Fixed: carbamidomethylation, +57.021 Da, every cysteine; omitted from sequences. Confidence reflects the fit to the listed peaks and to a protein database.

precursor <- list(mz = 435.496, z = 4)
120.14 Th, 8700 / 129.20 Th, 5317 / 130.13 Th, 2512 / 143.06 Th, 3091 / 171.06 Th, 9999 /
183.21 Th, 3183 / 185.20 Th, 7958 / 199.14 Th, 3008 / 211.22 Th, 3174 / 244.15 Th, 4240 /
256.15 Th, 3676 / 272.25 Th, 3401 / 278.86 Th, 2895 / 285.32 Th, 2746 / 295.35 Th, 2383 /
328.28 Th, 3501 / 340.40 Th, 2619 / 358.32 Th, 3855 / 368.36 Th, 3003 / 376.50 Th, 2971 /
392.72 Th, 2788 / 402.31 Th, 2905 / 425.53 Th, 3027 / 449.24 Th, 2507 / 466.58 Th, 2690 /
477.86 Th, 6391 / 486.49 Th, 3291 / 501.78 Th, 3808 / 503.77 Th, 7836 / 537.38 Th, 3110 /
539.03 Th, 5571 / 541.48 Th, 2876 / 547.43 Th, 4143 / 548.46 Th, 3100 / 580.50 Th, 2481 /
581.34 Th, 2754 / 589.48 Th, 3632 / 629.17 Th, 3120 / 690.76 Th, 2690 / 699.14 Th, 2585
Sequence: VVGLNPSAAELVHAHPK (prob. 99%)
PTMs: none; Molecular formula: C78H127N23O22; Matched intensity: 29%; Backbone bonds with an ion: 8 of 16; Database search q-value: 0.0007; Measured neutral mass: 1737.955 Da; Stretches of unproven order: L4-N5, P6-S7, A9-V12, H13-H15, P16-K17
Fragment ions: 244.15: y2; 589.48: y5; 295.35: y5(2+); 501.78: y9(2+); 358.32: y10(3+); 629.17: y12(2+); 547.43: y16(3+); 199.14: b2; 256.15: b3; 171.06: a2; 580.50: y11(2+) or b6

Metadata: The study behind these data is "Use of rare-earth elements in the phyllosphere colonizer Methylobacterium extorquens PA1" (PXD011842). Taxon: Methylorubrum extorquens PA1. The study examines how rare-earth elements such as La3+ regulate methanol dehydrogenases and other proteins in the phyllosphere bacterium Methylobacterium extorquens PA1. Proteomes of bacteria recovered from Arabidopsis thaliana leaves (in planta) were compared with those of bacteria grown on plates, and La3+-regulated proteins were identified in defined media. Recorded for this sample: strain: PA1; material: bacterial cells. For digestion, trypsin was used. Which instrument and fragmentation? Orbitrap Fusion and HCD. Fragment m/z values are accurate only to about 0.5.